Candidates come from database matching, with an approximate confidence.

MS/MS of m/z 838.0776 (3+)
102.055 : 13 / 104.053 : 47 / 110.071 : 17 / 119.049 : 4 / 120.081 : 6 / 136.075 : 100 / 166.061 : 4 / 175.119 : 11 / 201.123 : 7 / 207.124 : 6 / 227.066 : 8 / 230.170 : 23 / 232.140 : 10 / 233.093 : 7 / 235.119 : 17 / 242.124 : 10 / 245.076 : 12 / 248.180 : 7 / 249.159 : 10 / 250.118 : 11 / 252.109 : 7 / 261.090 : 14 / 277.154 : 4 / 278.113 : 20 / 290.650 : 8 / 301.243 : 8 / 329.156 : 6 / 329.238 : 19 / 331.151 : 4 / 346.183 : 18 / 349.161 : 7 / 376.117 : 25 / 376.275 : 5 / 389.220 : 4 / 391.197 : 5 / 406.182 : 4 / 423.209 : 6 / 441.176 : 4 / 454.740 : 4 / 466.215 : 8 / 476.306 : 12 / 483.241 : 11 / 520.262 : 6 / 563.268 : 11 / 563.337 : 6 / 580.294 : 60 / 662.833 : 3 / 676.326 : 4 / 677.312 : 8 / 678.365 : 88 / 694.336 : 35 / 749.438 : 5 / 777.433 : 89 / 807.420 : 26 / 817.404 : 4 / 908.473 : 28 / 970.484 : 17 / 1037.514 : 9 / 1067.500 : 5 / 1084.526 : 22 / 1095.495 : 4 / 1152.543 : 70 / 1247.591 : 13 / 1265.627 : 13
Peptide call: (tmt)-VFSDVMEDLYNYINPHNGR, firm, 99%
Formula: C109[13C]4H167N28[15N]O34S; Cleavages seen: 18 of 18; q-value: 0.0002; Protein match: Ribonucleoside-diphosphate reductase large subunit (Rrm1, P07742); Protein positions: 93-111; Protein's organism: Mus musculus; Observed mass: 2511.211 Da; Order not fixed by the main ion series: none
Matched peaks: 136.075 -> imm. Y | 777.433 -> b5 | 678.365 -> b4 | 1152.543 -> b8 | 580.294 -> y5 | 104.053 -> imm. M | 694.336 -> y6 | 908.473 -> b6 | 807.420 -> y7 | 376.117 -> int MED | 230.170 -> intact tag | 1084.526 -> y9 | 278.113 -> int YN | 329.238 -> b1 | 346.183 -> y3 | 235.119 -> int PH | 970.484 -> y8 | 110.071 -> imm. H | 261.090 -> int ME | 1265.627 -> b9 | 102.055 -> imm. E | 1247.591 -> y10 | 245.076 -> int ED | 476.306 -> b2 | 483.241 -> y4 | 250.118 -> int YN-CO | 175.119 -> y1 | 563.268 -> y5-NH3 | 249.159 -> int LY-CO | 232.140 -> y2 | 242.124 -> y4++ | 1037.514 -> b7 | 301.243 -> a1 | 290.650 -> y5++ | 227.066 -> int ED-H2O | 466.215 -> y4-NH3 | 677.312 -> y6-NH3 | 252.109 -> int HN | 349.161 -> int NPH | 120.081 -> imm. F | 563.337 -> b3 | 329.156 -> y3-NH3 | 207.124 -> int PH-CO | 391.197 -> int LYN | 749.438 -> a5 | 1067.500 -> y9-NH3 | 441.176 -> int YNY | 406.182 -> int PHNG | 277.154 -> int LY

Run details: Sample: Mus musculus. Recorded for this sample: material: primary lung fibroblasts; tmt channels: control, hypoosmotic, hyperosmotic, low temperature, high temperature (duplicates) mixed in one run. Digestion was done with trypsin. The measurements used Q Exactive as the mass spectrometer and HCD for fragmentation.